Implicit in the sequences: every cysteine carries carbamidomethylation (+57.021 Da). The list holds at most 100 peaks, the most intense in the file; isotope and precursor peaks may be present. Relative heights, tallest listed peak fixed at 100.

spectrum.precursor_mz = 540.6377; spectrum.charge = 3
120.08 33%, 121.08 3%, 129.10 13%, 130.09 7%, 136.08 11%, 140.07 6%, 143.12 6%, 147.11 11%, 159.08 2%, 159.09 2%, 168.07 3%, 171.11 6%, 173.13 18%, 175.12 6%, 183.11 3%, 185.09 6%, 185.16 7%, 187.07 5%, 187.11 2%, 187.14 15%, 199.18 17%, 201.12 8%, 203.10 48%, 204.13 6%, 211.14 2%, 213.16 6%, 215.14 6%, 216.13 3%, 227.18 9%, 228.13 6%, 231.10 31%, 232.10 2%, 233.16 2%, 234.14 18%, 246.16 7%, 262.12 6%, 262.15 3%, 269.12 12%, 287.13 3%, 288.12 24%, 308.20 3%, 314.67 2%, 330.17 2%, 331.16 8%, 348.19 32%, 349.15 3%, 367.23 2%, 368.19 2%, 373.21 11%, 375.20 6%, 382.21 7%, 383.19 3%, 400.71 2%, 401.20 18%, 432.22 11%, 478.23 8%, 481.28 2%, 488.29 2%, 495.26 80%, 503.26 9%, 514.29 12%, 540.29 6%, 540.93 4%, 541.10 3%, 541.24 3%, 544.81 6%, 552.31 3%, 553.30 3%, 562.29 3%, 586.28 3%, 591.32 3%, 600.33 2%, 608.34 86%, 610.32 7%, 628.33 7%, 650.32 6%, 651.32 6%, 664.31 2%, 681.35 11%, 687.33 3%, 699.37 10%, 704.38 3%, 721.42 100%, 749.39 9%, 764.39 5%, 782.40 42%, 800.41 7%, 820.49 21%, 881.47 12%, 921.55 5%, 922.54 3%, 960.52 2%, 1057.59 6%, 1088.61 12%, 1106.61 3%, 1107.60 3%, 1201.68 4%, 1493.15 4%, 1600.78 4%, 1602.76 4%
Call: TEGLIGGATVLLFNSK
Estimated probability: 0.99
Share of listed intensity explained: 79%; Cleavages seen: 13 of 15; Observed mass: 1618.891 Da; Residues whose order the peaks leave open: T1-E2
Marked peaks: F immonium 120.08; F immonium isotope 121.08; y1-H2O 129.10; y1-NH3 130.09; int. GL-CO 143.12; y1 147.11; int. EG-CO 159.08; int. GL 171.11; int. TV-CO 173.13; int. TV-H2O 183.11; int. VL-CO 185.16; int. EG 187.07; int. LI-CO 199.18; int. TV 201.12; a2 203.10; int. VL 213.16; y2-H2O 216.13; int. LI 227.18; int. IGG 228.13; b2 231.10; b2 isotope 232.10; y2 234.14; int. FN 262.12; int. GGAT 287.13; b3 288.12; y3-H2O 330.17; y3-NH3 331.16; y3 348.19; int. FNS 349.15; a4 373.21; int. LFN 375.20; b4-H2O 383.19; b4 401.20; y4-NH3 478.23; y9-NH3++ 488.29; y4 495.26; b5 514.29; y11-H2O++ 544.81; b6-H2O 553.30; y5-NH3 591.32; y5 608.34; b7-H2O 610.32; b7 628.33; b8-H2O 681.35; b8 699.37; y6 721.42; b9-H2O 782.40; b9 800.41; y7 820.49; b10-H2O 881.47; y8 921.55; y11-H2O 1088.61; y11 1106.61; y12-H2O 1201.68

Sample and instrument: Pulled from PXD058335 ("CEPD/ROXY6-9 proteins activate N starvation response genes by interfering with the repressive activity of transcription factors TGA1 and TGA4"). Derived from Arabidopsis thaliana. Recorded for this sample: strain: Col-0; material: root; treatment: biotin 150 µM, 1 h; extract: streptavidin pull-down of biotinylated proteins. The enzyme used for digestion was trypsin. The mass spectrometer used for acquisition was Q Exactive HF. Fragments with a clear isotope pattern were recalculated as singly charged ions.